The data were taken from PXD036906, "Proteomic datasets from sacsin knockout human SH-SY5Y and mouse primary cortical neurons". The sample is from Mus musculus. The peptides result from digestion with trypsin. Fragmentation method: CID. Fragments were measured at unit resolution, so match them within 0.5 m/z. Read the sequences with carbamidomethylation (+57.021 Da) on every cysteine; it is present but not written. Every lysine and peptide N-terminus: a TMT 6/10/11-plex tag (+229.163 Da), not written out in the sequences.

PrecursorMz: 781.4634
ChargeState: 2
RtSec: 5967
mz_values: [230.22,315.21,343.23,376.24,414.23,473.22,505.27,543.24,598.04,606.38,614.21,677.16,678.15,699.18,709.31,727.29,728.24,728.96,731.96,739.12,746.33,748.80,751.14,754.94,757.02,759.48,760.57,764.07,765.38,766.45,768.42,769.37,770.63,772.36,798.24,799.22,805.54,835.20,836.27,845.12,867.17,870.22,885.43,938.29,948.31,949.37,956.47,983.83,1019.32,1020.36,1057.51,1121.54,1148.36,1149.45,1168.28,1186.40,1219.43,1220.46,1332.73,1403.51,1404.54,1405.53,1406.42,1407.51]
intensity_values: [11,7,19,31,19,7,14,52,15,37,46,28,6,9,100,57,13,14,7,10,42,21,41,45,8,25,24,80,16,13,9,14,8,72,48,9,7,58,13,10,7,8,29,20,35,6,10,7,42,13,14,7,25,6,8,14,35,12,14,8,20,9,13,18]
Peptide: LAEALASATEK (99%)
Modifications: only the fixed ones | Elemental formula: C63[13C]8H122N14[15N]2O22 | Error: -0.4 ppm | Explained intensity: 68% | Backbone bonds with an ion: 10 of 10 | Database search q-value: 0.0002 | From protein: Tudor-interacting repair regulator protein (Nudt16l1, Q8VHN8) | Residues: 188-198 | Organism: Mus musculus | Measured neutral mass: 1560.912 Da | Residues whose order the peaks leave open: none
Ions assigned: a1 = 315.21; b1 = 343.23; y1 = 376.24; b2 = 414.23; y2 = 505.27; b3 = 543.24; y3 = 606.38; b4 = 614.21; y4 = 677.16; y4 isotope = 678.15; b5-H2O = 709.31; b5 = 727.29; b5 isotope = 728.24; y5 = 764.07; precursor-H2O++ = 772.36; b6 = 798.24; b6 isotope = 799.22; y6 = 835.20; y6 isotope = 836.27; b7-H2O = 867.17; b7 = 885.43; b8-H2O = 938.29; y7 = 948.31; y7 isotope = 949.37; b8 = 956.47; y8 = 1019.32; y8 isotope = 1020.36; b9 = 1057.51; y9 = 1148.36; y9 isotope = 1149.45; b10-H2O = 1168.28; b10 = 1186.40; y10 = 1219.43; y10 isotope = 1220.46